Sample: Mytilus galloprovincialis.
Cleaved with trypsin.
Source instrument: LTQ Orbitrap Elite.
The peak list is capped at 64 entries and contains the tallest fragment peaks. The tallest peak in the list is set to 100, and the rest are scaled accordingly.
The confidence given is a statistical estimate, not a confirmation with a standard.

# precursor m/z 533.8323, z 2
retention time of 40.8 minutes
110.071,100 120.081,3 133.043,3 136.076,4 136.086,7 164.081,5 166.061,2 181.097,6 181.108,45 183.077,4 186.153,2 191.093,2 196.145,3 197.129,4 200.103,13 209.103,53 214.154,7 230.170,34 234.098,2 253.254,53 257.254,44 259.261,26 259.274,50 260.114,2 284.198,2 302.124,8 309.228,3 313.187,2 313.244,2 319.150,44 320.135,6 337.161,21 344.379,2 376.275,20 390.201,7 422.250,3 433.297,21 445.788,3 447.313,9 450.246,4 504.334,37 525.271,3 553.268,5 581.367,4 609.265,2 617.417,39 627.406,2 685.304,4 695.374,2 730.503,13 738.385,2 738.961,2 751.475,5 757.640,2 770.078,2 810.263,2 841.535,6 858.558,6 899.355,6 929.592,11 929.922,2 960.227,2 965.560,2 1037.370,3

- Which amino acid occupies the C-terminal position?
  K (lysine).

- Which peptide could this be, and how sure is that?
  HAQILGAK[+229.1629]
Conf.: 99%

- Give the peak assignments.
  {"immonium H": 110.071, "a2": 181.108, "b2-H2O": 191.093, "int(AQ)": 200.103, "b2": 209.103, "whole tag": 230.170, "int(ILG)": 284.198, "int(AQI)": 313.187, "b3-H2O": 319.150, "b3-NH3": 320.135, "b3": 337.161, "y1": 376.275, "a4": 422.250, "y2": 447.313, "b4": 450.246, "y3": 504.334, "y4": 617.417, "y5": 730.503, "y6-NH3": 841.535, "y6": 858.558, "y7": 929.592}

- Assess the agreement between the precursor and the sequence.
  The m/z calculates to 533.8322, so the error is +0.3 ppm.

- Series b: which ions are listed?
  b2, b3 and b4.

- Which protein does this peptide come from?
  Opine dehydrogenase domain-containing protein (MGAL_10B022200, A0A8B6EE00), residues 161 to 168.